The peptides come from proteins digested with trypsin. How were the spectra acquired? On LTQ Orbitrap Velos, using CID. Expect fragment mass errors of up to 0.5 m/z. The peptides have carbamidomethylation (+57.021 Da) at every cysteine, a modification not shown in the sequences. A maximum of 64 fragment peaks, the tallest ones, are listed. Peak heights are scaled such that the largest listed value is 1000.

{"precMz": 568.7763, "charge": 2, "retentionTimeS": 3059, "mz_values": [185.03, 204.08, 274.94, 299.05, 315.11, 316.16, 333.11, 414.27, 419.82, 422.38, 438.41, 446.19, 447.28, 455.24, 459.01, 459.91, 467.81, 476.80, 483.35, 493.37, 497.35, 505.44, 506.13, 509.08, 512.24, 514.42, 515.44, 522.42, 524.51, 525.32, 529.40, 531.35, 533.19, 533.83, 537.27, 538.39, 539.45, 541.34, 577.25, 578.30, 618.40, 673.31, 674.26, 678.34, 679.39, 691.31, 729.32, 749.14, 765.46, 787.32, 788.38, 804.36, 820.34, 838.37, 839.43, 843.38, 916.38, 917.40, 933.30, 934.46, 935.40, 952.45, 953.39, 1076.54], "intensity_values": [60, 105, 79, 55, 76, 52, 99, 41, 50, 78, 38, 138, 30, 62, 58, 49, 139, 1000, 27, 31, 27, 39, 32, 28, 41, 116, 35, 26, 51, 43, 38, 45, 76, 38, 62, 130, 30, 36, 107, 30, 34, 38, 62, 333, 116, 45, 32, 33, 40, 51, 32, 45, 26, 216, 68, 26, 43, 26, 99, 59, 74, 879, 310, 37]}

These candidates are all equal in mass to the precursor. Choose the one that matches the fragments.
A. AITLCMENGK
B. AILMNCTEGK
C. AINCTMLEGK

Best fit: C

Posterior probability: 99%
Matched peaks: 185.03 [b_2] | 204.08 [y_2] | 299.05 [b_3] | 315.11 [y_3-H2O] | 333.11 [y_3] | 446.19 [y_4] | 447.28 [y_4 isotope] | 467.81 [y_8-H2O(2+)] | 476.80 [y_8(2+)] | 533.19 [y_9(2+)] | 577.25 [y_5] | 578.30 [y_5 isotope] | 673.31 [b_6-H2O] | 674.26 [b_6-NH3] | 678.34 [y_6] | 679.39 [y_6 isotope] | 691.31 [b_6] | 787.32 [b_7-NH3] | 788.38 [b_7-NH3 isotope] | 804.36 [b_7] | 820.34 [y_7-H2O] | 838.37 [y_7] | 839.43 [y_7 isotope] | 916.38 [b_8-NH3] | 917.40 [b_8-NH3 isotope] | 933.30 [b_8] | 935.40 [y_8-NH3] | 952.45 [y_8] | 953.39 [y_8 isotope]